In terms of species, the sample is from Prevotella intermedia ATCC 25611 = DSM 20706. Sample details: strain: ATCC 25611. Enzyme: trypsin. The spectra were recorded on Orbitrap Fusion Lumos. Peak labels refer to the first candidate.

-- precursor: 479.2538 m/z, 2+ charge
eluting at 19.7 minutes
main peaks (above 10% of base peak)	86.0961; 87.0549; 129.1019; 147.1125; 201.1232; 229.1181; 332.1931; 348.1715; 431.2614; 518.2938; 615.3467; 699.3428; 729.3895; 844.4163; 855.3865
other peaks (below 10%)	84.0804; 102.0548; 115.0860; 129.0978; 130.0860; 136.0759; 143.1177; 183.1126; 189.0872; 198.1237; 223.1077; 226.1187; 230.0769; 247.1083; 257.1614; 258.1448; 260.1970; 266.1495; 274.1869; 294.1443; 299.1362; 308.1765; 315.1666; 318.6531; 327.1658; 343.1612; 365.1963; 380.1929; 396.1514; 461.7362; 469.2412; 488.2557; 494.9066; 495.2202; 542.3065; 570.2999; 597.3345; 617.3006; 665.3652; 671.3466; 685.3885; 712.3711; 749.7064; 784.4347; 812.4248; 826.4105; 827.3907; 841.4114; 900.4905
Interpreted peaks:
- 147.1125: y1 +K
- 332.1931: y3 +GQ
- 431.2614: y4 +V
- 518.2938: y5 +S
- 615.3467: y6 +P
- 308.1765: y6(2+)
- 729.3895: y7 +N
- 365.1963: y7(2+)
- 844.4163: y8 +D
- 229.1181: b2 +ID
- 343.1612: b3 +N
- 129.1019: y1-H2O
- 130.0860: y1-NH3
- 257.1614: y2-H2O
- 258.1448: y2-NH3
- 597.3345: y6-H2O
- 826.4105: y8-H2O
- 827.3907: y8-NH3
- 201.1232: a2
- 315.1666: a3
- 230.0769: internal DN
- 299.1362: internal NPS
- 469.2412: internal PSVGQ
- 84.0804: immonium K-NH3
- 86.0961: immonium L/I
- 87.0549: immonium N
Putative peptide: IDNPSVGQK (high, 99%)
PTMs: none; Molecular formula: C40H68N12O15; Matched intensity: 71%; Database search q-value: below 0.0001; Neutral mass: 956.493 Da; Order not fixed by the main ion series: G7-Q8